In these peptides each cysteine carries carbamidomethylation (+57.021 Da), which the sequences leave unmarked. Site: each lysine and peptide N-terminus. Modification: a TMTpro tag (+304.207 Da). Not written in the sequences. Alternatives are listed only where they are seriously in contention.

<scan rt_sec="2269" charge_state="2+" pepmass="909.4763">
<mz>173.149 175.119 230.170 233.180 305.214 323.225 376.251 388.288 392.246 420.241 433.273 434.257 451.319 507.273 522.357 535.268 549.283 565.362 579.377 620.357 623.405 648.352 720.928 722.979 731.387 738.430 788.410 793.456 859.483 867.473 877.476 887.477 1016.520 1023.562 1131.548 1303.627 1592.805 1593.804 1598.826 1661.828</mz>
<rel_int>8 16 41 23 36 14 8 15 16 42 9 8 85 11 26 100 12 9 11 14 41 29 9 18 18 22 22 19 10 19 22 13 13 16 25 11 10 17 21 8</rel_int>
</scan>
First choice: DDLM[Oxidation]GVEDTAK (0.99)
PTMs: oxidation on M4
Molecular formula: C64[13C]14H130N14[15N]4O28S
Error: +0.4 ppm
Source protein: Vacuolar protein sorting-associated protein 52 homolog (Vps52, O55166)
Taxon: Rattus norvegicus
Stretches of unproven order: G5-V6
Ion assignments:
b2 535.268
y1 451.319
b1 420.241
y3 623.405
cleaved tag 305.214
b3 648.352
y2 522.357
b8-64 1131.548
b5-64 788.410
parent-64^2 877.476
y4 738.430
y5 867.473
b4-64 731.387
a1 392.246
y7 1023.562
a3 620.357
b6-64 887.477
b7-64 1016.520
a2 507.273
b10-64 1303.627

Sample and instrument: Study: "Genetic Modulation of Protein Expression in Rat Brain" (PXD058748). The sample material stems from Rattus norvegicus. Sample details: material: whole brain. The enzyme used for digestion was trypsin. Tandem mass spectra were obtained on Orbitrap Fusion by means of HCD fragmentation.